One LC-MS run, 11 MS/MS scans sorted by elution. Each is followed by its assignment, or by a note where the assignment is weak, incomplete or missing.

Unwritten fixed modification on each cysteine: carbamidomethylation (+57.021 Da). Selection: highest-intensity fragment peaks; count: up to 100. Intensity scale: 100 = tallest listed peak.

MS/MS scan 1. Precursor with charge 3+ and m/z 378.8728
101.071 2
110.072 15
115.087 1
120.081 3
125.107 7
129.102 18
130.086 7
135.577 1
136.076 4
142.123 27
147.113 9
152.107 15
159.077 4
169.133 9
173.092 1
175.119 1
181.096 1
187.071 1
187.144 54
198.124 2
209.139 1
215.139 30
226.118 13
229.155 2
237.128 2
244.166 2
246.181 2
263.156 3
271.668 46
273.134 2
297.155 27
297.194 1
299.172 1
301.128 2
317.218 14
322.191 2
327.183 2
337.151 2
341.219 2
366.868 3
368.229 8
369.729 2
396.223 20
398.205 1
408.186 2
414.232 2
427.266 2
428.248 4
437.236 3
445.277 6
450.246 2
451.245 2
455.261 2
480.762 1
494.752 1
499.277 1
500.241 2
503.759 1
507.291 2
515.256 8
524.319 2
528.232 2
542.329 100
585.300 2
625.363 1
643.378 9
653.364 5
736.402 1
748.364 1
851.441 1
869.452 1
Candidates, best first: {"HYVRPTFSK": 0.45}
Peak assignments:
110.072 → immonium H
120.081 → immonium F
129.102 → y1-H2O
130.086 → y1-NH3
136.076 → immonium Y
147.113 → y1
273.134 → a2
301.128 → b2
327.183 → b5++
451.245 → b7++
494.752 → b8++
499.277 → y8++
653.364 → b5
736.402 → b6-H2O

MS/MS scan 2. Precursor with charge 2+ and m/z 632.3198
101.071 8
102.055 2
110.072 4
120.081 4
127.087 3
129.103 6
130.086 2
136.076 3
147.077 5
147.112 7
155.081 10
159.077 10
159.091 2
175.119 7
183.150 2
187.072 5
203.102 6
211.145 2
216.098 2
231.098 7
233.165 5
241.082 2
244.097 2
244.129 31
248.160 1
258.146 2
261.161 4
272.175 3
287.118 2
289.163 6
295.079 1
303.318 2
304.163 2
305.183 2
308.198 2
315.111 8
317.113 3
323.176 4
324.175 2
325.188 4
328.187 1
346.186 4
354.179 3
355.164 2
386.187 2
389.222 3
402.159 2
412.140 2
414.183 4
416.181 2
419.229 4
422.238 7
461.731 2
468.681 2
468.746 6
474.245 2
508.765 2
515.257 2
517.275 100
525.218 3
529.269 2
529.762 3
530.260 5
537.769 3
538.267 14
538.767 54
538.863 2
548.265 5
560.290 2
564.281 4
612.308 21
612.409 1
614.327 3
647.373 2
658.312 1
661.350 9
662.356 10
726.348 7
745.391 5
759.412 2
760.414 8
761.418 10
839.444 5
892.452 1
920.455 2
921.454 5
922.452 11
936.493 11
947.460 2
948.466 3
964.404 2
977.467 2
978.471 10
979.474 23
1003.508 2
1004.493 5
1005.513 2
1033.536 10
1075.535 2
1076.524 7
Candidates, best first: {"TEPPLNPPENR": 0.99}
Peak assignments:
102.055 → immonium E
175.119 → y1
203.102 → a2
231.098 → b2
289.163 → y2
308.198 → int(PPL)
325.188 → int(PLN)
355.164 → y6-NH3++
422.238 → int(PPLN)
468.746 → y8++
508.765 → y9-NH3++
515.257 → y4
517.275 → y9++
612.308 → y5
726.348 → y6
839.444 → y7
936.493 → y8
1033.536 → y9

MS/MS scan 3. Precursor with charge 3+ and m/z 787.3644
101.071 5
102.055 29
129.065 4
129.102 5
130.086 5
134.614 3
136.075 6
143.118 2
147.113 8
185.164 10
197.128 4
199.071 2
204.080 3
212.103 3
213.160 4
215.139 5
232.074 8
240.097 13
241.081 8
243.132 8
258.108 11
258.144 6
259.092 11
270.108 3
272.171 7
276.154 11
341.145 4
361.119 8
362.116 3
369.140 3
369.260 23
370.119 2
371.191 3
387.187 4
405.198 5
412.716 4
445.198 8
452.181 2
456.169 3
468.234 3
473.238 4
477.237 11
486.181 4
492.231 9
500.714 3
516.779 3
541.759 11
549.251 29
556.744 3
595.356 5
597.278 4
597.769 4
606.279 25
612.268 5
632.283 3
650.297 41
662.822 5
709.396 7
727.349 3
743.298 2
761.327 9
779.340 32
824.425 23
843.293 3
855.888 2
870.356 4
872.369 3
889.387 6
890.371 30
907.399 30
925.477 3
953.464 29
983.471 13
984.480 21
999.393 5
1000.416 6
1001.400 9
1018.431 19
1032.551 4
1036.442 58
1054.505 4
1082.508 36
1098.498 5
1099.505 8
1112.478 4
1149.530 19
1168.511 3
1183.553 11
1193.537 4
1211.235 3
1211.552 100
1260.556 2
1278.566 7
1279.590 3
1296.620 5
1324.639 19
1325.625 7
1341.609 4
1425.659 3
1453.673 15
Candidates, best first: {"VIRPENDEEEIEQETGSEEK": 0.99}
Peak assignments:
101.071 → immonium Q
102.055 → immonium E
129.102 → y1-H2O
130.086 → y1-NH3
147.113 → y1
185.164 → a2
213.160 → b2
215.139 → int(EI-CO)
240.097 → int(EQ-H2O)
241.081 → int(EE-H2O)
243.132 → int(EI)
258.108 → int(EQ)
258.144 → y2-H2O
259.092 → int(EE)
276.154 → y2
341.145 → int(PEN)
369.260 → b3
371.191 → int(IEQ)
387.187 → y3-H2O
405.198 → y3
412.716 → b7++
445.198 → y8-H2O++
456.169 → int(PEND)
468.234 → b8-H2O++
477.237 → b8++
492.231 → y4
541.759 → b9++
549.251 → y5
595.356 → b5
597.278 → b10-H2O++
597.769 → b10-NH3++
606.279 → b10++
632.283 → y6-H2O
650.297 → y6
662.822 → b11++
709.396 → b6
727.349 → b12++
761.327 → y7-H2O
779.340 → y7
824.425 → b7
855.888 → b14++
889.387 → y8-H2O
890.371 → y8-NH3
907.399 → y8
925.477 → a8
953.464 → b8
1018.431 → y9-H2O
1036.442 → y9
1082.508 → b9
1149.530 → y10
1183.553 → a10
1193.537 → b10-H2O
1211.552 → b10
1260.556 → y11-H2O
1278.566 → y11
1324.639 → b11
1453.673 → b12

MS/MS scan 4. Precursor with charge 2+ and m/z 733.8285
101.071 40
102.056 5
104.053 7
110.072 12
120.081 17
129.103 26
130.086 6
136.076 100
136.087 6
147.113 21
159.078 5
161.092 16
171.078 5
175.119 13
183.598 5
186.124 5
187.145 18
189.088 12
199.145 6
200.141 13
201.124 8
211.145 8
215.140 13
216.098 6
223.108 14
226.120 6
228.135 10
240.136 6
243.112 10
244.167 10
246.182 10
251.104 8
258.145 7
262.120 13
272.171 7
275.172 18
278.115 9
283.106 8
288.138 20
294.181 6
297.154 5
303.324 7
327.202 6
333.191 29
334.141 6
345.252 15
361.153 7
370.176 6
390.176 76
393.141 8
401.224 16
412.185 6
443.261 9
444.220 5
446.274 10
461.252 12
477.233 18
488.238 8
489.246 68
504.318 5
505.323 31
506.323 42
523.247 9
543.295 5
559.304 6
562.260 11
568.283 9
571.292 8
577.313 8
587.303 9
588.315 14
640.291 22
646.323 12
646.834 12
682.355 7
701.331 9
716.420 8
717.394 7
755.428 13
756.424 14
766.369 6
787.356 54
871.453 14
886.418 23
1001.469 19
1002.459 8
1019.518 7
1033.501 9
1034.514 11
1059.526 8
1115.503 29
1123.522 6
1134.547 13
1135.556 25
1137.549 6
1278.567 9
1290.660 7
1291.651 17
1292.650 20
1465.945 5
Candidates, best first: {"TSYNDVFYSDGAK": 0.99}
Peak assignments:
120.081 → immonium F
129.103 → y1-H2O
130.086 → y1-NH3
136.076 → immonium Y
147.113 → y1
161.092 → a2
171.078 → b2-H2O
189.088 → b2
200.141 → y2-H2O
201.124 → y2-NH3
258.145 → y3-NH3
275.172 → y3
334.141 → b3-H2O
393.141 → int(YND)
477.233 → y5
640.291 → y6
787.356 → y7
1001.469 → y9
1115.503 → y10
1278.567 → y11

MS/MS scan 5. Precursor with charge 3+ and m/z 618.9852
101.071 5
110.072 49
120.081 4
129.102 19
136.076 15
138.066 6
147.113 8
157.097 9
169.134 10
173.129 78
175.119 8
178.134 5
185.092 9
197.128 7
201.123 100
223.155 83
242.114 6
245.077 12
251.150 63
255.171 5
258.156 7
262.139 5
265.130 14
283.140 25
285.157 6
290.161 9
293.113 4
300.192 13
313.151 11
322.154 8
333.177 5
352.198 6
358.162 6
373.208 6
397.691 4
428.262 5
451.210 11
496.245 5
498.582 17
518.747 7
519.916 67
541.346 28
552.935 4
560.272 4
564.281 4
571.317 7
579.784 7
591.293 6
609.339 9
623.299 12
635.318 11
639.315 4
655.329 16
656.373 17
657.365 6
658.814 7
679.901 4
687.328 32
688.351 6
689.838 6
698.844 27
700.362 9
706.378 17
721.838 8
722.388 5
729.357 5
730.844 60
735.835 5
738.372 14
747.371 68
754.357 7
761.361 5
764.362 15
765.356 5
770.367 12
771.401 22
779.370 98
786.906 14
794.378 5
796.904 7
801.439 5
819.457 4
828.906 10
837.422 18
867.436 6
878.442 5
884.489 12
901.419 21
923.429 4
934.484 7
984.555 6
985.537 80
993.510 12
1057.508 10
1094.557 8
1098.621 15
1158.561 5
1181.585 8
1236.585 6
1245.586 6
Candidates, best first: {"D(-18.01)GKPVSAFHDIPLYADK": 0.30}
Peak assignments:
110.072 → immonium H
120.081 → immonium F
129.102 → y1-H2O
136.076 → immonium Y
147.113 → y1
262.139 → y2
265.130 → b3-H2O
283.140 → b3
333.177 → y3
496.245 → y4
518.747 → b10++
706.378 → y6
786.906 → y14++
819.457 → y7
934.484 → y8

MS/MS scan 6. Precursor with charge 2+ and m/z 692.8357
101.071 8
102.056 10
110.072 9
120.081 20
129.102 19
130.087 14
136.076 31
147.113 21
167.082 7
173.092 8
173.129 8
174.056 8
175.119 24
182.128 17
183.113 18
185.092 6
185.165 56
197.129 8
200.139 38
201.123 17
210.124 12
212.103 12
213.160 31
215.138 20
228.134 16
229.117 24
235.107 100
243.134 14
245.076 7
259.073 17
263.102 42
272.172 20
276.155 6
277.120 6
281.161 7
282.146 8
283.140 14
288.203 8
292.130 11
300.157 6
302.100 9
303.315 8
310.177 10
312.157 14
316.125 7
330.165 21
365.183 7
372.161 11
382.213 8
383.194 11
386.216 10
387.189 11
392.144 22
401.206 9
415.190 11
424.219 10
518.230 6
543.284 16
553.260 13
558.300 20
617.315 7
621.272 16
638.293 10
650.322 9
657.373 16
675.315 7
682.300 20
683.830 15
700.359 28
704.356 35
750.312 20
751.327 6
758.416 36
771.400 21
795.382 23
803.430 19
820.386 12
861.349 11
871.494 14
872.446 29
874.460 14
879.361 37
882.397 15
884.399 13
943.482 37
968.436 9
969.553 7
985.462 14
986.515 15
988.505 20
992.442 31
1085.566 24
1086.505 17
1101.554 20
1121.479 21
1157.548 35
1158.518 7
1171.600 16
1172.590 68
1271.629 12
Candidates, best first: {"QVATW(+3.99)IEENYK": 0.90}
Peak assignments:
101.071 → a1
102.056 → immonium E
129.102 → y1-H2O
130.087 → y1-NH3
136.076 → immonium Y
147.113 → y1
200.139 → a2
210.124 → b2-H2O
228.134 → b2
281.161 → b3-H2O
282.146 → b3-NH3
310.177 → y2
382.213 → b4-H2O
383.194 → b4-NH3
424.219 → y3
553.260 → y4
682.300 → y5
683.830 → prec-H2O++
795.382 → y6
968.436 → y7-NH3
985.462 → y7
1086.505 → y8
1157.548 → y9

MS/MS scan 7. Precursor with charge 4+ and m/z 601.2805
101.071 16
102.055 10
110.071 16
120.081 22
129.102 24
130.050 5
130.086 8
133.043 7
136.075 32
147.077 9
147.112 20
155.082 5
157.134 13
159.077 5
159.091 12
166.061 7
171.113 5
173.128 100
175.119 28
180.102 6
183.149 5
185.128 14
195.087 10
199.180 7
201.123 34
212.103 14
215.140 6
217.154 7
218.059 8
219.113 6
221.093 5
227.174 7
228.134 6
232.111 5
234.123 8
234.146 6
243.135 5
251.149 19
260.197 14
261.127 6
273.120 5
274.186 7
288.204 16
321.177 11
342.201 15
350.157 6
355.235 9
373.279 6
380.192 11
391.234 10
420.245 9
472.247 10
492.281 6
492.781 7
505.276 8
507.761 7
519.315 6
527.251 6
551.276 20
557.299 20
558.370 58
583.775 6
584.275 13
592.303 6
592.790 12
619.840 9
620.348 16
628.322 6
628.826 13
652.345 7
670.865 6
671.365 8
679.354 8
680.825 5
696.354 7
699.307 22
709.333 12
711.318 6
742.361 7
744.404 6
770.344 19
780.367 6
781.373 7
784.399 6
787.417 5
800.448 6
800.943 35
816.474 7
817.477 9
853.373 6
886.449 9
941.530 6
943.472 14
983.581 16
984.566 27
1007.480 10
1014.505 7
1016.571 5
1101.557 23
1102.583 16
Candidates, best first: {"IHEFGDATNGCVSAGPHFNPFK": 0.99}
Peak assignments:
102.055 → immonium E
110.071 → immonium H
120.081 → immonium F
129.102 → y1-H2O
130.086 → y1-NH3
133.043 → immonium C(cam)
147.112 → y1
251.149 → b2
273.120 → int(TNG)
350.157 → b6++
380.192 → b3
391.234 → y3
472.247 → y8++
505.276 → y4
507.761 → y9++
527.251 → b4
551.276 → y10++
584.275 → b5
592.303 → y11-NH3++
652.345 → y5
680.825 → y12++
699.307 → b6
709.333 → y13++
770.344 → b7
853.373 → b8-H2O
886.449 → y7
943.472 → y8
1014.505 → y9
1101.557 → y10

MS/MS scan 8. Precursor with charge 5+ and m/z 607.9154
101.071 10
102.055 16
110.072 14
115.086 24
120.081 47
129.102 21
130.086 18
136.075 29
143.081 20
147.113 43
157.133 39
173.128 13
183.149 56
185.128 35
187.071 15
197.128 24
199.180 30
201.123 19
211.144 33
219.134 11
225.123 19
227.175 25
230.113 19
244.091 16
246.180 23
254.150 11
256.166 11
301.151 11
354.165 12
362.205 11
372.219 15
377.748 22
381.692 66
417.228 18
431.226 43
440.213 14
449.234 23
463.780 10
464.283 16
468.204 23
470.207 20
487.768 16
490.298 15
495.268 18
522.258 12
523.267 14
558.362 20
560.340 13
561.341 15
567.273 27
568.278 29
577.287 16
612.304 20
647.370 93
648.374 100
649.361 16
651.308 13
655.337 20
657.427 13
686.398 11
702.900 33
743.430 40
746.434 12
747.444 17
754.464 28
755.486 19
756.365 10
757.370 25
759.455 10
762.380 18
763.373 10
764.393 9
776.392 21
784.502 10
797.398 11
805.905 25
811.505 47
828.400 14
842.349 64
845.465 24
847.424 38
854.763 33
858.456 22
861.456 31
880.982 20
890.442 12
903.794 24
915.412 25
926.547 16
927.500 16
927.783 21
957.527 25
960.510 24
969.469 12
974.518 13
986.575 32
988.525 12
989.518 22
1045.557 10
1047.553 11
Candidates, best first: {"IAAAFGNCHGLYAGDIALRPEILAEHQK": 0.90}
Peak assignments:
101.071 → immonium Q
102.055 → immonium E
110.072 → immonium H
120.081 → immonium F
129.102 → y1-H2O
130.086 → y1-NH3
136.075 → immonium Y
147.113 → y1
157.133 → a2
185.128 → b2
256.166 → b3
523.267 → y4-H2O
612.304 → y5
702.900 → y12++
845.465 → y15++
854.763 → y23+++
880.982 → y16++
903.794 → y24+++
1047.553 → y19++

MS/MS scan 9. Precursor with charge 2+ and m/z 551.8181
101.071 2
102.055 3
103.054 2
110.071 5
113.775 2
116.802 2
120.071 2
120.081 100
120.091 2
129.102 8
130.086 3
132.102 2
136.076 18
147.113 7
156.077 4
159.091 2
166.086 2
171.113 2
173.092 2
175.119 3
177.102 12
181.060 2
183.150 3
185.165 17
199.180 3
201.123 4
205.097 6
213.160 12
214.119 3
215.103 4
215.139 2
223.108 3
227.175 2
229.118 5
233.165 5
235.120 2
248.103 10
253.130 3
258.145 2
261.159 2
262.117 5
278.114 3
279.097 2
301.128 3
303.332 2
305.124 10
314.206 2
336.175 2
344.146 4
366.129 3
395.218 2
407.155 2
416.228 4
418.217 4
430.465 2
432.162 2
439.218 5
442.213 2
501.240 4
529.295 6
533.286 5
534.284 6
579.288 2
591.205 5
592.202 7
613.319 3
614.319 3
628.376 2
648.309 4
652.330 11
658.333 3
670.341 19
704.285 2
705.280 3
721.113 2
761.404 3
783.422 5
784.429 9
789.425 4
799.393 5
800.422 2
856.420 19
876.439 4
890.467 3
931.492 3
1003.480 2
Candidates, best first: {"VITPIYHFI": 0.30}
Peak assignments:
110.071 → immonium H
120.081 → immonium F
132.102 → y1
136.076 → immonium Y
185.165 → a2
213.160 → b2
261.159 → y2-H2O
314.206 → b3
395.218 → y6++
416.228 → y3
579.288 → y4
658.333 → int(PIYHF)
789.425 → y6
890.467 → y7

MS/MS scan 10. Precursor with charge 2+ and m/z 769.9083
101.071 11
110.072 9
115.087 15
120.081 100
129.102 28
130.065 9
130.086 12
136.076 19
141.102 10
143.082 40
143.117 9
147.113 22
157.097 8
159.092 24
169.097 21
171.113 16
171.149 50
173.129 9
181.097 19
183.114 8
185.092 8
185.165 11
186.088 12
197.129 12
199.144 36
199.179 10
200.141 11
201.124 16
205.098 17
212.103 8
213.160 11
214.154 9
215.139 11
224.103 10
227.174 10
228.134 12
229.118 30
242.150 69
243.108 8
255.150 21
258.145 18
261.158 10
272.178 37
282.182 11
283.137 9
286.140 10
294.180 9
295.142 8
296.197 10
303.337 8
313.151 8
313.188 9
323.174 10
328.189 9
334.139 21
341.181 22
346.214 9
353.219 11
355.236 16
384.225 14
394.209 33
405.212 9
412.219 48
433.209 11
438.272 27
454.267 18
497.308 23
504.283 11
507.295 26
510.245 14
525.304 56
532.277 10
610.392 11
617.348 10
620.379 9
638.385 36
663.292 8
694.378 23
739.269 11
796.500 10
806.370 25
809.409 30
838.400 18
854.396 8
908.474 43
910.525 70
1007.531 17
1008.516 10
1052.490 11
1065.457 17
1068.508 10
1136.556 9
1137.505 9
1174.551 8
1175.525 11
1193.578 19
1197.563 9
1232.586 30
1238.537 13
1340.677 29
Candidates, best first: {"VVFGEVVDGYDIVK": 0.99}
Peak assignments:
120.081 → immonium F
129.102 → y1-H2O
130.086 → y1-NH3
136.076 → immonium Y
147.113 → y1
171.149 → a2
199.144 → b2
286.140 → int(GEV)
328.189 → int(EVV)
334.139 → int(FGE)
346.214 → b3
405.212 → y7++
433.209 → int(VFGE)
504.283 → y9++
532.277 → b5
694.378 → y6
809.409 → y7
908.474 → y8
1007.531 → y9
1340.677 → y12

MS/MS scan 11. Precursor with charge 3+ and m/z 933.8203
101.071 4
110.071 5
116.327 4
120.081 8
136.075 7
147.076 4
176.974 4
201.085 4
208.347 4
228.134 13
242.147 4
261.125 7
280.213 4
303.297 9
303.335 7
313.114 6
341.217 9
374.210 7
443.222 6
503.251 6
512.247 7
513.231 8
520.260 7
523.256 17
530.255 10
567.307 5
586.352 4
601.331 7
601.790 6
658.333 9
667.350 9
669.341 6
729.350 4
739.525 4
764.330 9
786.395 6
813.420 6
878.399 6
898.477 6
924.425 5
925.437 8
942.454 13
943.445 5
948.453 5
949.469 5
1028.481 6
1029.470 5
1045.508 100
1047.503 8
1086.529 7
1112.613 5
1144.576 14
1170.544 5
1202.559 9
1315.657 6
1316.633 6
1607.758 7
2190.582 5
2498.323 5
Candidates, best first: {"QSNLSPSVEPYIVQLVPAICTNAGNK": 0.90}
Peak assignments:
101.071 → a1
136.075 → immonium Y
228.134 → int(NL)
242.147 → int(QL)
261.125 → int(PY)
313.114 → b3-NH3
341.217 → int(IVQ)
443.222 → b4
503.251 → y5
512.247 → b5-H2O
513.231 → b5-NH3
523.256 → y10++
530.255 → b5
601.331 → int(PYIVQ)
764.330 → y7
813.420 → b8
924.425 → b9-H2O
925.437 → b9-NH3
942.454 → b9
948.453 → y9
1028.481 → y10-NH3
1045.508 → y10
1144.576 → y11
1202.559 → b11
1315.657 → b12

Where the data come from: Proteins were subjected to digestion with trypsin. Fragmentation: HCD.